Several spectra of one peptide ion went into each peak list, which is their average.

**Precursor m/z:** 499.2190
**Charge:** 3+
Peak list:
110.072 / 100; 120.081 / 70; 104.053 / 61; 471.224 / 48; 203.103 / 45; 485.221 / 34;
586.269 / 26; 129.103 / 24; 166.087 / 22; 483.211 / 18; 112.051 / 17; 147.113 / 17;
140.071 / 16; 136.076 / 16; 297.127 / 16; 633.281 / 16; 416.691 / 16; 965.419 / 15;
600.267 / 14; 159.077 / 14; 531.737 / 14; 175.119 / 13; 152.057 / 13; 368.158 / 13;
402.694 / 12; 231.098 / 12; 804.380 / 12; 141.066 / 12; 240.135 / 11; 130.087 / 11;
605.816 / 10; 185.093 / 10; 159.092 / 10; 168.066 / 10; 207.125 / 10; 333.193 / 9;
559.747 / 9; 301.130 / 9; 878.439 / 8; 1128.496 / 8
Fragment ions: {"immonium H": 110.072, "immonium F": 120.081, "immonium M": 104.053, "a_2": 203.103, "y_1": 166.087, "b_7^2": 483.211, "immonium Y": 136.076, "y_2": 297.127, "y_9^2": 633.281, "b_7": 965.419, "b_9^2": 600.267, "b_8^2": 531.737, "b_3": 368.158, "b_2": 231.098, "internal HY": 301.130, "y_8": 1128.496}
Sequence: TEHYDRYPHMF - almost certain
PTMs: none; Chemical formula: C68H90N18O19S; Theoretical neutral mass: 1494.6350 Da; Explained intensity: 55%; Bond coverage: 6 of 10; Order not fixed by the main ion series: T1-E2, Y4-Y7

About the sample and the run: Organism: Escherichia coli. MS2 fragmentation method: HCD.